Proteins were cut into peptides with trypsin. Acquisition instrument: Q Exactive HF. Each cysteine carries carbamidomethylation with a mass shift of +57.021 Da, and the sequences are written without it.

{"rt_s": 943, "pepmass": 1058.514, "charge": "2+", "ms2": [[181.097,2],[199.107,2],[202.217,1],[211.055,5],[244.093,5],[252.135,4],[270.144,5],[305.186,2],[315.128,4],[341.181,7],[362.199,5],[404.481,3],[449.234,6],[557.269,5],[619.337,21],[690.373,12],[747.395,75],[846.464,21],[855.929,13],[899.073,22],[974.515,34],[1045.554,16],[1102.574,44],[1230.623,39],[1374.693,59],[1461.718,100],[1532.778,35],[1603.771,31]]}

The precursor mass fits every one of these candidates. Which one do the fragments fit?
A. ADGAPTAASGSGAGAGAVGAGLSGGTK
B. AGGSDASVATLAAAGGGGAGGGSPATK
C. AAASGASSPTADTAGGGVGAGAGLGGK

Option A. Matching b and y ions: 16 for A, 0 for B and 0 for C.

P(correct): 99%
Fragment matches:
mz,ion
1461.718,y(19)
747.395,y(9)
1374.693,y(18)
1102.574,y(14)
1230.623,y(16)
1532.778,y(20)
974.515,y(12)
1603.771,y(21)
619.337,y(7)
846.464,y(10)
1045.554,y(13)
690.373,y(8)
341.181,internal APTA
449.234,y(5)
362.199,y(4)
270.144,internal APT
244.093,b(3)
315.128,b(4)
252.135,internal APT-18
305.186,y(3)
199.107,internal PT
181.097,internal PT-18